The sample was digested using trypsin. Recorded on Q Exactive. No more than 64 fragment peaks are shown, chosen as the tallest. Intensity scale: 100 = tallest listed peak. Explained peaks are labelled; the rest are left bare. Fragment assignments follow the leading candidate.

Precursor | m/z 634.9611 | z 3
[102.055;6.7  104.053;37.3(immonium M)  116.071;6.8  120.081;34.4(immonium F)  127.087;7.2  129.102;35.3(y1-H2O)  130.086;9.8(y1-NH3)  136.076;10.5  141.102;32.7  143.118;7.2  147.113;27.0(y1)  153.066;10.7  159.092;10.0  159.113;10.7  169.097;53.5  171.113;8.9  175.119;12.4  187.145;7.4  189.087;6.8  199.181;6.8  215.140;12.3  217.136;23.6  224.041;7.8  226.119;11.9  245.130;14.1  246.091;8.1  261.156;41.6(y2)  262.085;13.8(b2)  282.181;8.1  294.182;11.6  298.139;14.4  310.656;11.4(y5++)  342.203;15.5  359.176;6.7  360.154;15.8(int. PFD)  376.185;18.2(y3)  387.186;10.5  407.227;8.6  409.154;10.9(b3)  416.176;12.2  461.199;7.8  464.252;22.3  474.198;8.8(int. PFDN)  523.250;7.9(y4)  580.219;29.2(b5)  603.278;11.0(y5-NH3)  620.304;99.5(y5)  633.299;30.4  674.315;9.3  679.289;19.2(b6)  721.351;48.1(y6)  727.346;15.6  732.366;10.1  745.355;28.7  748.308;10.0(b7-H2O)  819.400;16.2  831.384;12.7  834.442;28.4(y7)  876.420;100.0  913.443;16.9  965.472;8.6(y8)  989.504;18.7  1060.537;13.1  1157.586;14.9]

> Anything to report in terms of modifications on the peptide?
Yes, the following: oxidation on M1.

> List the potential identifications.
#1 M[Oxidation]NFGNVSTAMITPFDNK: secure

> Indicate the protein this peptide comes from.
4-hydroxy-tetrahydrodipicolinate synthase (dapA, Q04796), residues 1 to 17.

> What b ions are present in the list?
b2, b3, b5 and b6.